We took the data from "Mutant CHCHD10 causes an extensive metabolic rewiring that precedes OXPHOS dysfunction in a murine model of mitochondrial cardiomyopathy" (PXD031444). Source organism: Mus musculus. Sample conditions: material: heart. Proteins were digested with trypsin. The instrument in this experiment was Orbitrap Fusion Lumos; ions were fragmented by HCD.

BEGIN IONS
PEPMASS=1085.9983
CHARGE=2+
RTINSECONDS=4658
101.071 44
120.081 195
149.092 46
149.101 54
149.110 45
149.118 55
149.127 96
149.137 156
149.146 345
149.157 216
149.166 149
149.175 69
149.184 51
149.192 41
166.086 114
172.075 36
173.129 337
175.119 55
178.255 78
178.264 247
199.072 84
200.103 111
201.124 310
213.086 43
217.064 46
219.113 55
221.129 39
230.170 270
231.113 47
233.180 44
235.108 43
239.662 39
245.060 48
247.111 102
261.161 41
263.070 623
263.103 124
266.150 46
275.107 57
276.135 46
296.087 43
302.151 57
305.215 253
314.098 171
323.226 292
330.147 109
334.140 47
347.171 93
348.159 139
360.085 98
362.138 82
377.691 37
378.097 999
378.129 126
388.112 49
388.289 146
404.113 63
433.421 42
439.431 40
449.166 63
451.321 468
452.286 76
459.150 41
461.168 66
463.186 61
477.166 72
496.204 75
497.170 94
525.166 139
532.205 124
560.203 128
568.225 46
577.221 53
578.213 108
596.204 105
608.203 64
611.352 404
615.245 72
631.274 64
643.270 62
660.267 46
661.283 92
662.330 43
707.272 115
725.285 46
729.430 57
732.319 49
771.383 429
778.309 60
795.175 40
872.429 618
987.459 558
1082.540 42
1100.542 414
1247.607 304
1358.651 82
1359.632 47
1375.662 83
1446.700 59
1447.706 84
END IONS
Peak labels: 451.321 y(1), 611.352 y(2), 771.383 y(3), 872.429 y(4), 987.459 y(5), 1100.542 y(6), 1247.607 y(7), 1375.662 y(8), 1446.700 y(9), 201.124 b(2), 348.159 b(3), 463.186 b(4), 578.213 b(5), 725.285 b(6), 1082.540 y(6)-H2O, 1358.651 y(8)-NH3, 330.147 b(3)-H2O, 560.203 b(5)-H2O, 661.283 b(6)-CH4SO, 707.272 b(6)-H2O, 732.319 b(7)-CH4SO, 778.309 b(7)-H2O, 173.129 a(2), 334.140 DFA internal, 347.171 FAQ internal, 362.138 VM[Oxidation]D internal, 378.097 M[Oxidation]DD internal, 378.129 DDF internal, 449.166 DDFA internal, 477.166 VM[Oxidation]DD internal, 525.166 M[Oxidation]DDF internal, 101.071 immonium Q, 120.081 immonium F, 305.215 intact tag, 1447.706 y(9) M+1
Sequence: TVM[Oxidation]DDFAQFLDTC[Carbamidomethyl]C[Carbamidomethyl]K[TMTpro]
Conf.: secure
Not ruled out: none found
Calculated mass: 2169.9706 Da; Error: +5.3 ppm; Share of listed intensity explained: 55%; Cleavages seen: 13 of 14; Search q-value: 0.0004; From protein: Albumin (Alb, P07724); Species: Mus musculus; Order taken from the database: T1-V2